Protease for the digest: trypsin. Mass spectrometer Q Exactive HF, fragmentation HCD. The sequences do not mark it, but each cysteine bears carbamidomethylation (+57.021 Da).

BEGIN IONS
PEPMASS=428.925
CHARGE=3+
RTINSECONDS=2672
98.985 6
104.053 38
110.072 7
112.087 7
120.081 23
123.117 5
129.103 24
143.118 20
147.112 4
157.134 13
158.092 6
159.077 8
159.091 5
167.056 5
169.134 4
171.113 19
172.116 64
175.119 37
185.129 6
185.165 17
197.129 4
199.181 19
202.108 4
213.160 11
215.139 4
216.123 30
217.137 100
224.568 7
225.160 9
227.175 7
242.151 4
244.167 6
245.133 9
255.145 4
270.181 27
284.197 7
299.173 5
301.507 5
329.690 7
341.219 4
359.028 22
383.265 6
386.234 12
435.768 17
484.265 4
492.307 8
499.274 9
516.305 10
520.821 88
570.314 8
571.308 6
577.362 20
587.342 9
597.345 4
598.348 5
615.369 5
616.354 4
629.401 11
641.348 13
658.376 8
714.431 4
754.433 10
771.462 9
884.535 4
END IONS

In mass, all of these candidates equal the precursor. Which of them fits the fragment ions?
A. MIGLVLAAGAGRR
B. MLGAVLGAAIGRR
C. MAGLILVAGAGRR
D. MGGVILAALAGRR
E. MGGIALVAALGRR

Final answer: A, MIGLVLAAGAGRR.

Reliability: 0.99
Annotated peaks:
104.053 → imm. M
112.087 → imm. R-NH3
143.118 → int(IG-CO)
157.134 → int(LA-CO)
158.092 → y1-NH3
171.113 → int(IG)
175.119 → y1
185.129 → int(LA)
185.165 → int(LV-CO)
213.160 → int(LV)
217.137 → a2
245.133 → b2
270.181 → int(GLV)
284.197 → int(IGL)
329.690 → y7++
383.265 → int(IGLV)
386.234 → y8++
435.768 → y9++
492.307 → y10++
499.274 → y5-NH3
516.305 → y5
520.821 → y11++
570.314 → y6-NH3
577.362 → y12++
587.342 → y6
641.348 → y7-NH3
658.376 → y7
754.433 → y8-NH3
771.462 → y8